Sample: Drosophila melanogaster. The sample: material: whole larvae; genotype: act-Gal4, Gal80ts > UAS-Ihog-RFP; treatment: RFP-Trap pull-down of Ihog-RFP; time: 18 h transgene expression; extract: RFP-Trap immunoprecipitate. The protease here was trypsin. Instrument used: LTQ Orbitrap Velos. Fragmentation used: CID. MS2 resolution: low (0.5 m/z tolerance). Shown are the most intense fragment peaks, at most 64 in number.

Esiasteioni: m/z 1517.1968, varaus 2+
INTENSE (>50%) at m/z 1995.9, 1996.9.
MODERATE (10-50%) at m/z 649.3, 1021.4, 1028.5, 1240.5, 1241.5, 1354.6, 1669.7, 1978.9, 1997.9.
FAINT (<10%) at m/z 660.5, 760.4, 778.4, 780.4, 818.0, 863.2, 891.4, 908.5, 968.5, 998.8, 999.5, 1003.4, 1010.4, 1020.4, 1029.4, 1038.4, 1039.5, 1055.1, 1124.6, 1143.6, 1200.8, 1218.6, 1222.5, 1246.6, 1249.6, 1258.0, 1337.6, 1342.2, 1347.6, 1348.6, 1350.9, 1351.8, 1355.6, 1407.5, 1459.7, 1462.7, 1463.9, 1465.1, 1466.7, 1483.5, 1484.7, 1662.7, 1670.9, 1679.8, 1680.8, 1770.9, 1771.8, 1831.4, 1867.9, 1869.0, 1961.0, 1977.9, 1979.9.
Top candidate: GYIWNYGALPQTWENPDHIEPSTGC(cam)K (confidence 0.99)
Formula: C137H193N35O42S
Monoisotopic mass: 3032.3763 Da
Precursor mass error: +0.9 ppm
Matched intensity: 78%
Bond coverage: 13 of 25
Stretches of unproven order: G1-W4, N5-A8, P10-Q11, P21-K26
Annotated peaks: 649.3: y6; 760.4: y7-H2O; 778.4: y7; 780.4: b6-NH3; 891.4: y8; 908.5: b8-NH3; 1020.4: b9-H2O; 1021.4: b9-NH3; 1028.5: y9; 1029.4: y9 isotope; 1038.4: b9; 1039.5: b9 isotope; 1055.1: y18++; 1143.6: y10; 1222.5: y11-H2O; 1240.5: y11; 1241.5: y11 isotope; 1246.6: b11-NH3; 1258.0: y22++; 1337.6: y12-NH3; 1347.6: b12-NH3; 1348.6: b12-NH3 isotope; 1354.6: y12; 1355.6: y12 isotope; 1483.5: y13; 1484.7: y13 isotope; 1662.7: b14-NH3; 1669.7: y14; 1670.9: y14 isotope; 1679.8: b14; 1680.8: b14 isotope; 1770.9: y15; 1771.8: y15 isotope; 1977.9: y17-H2O or a17; 1978.9: y17-NH3; 1979.9: y17-NH3 isotope; 1995.9: y17; 1996.9: y17 isotope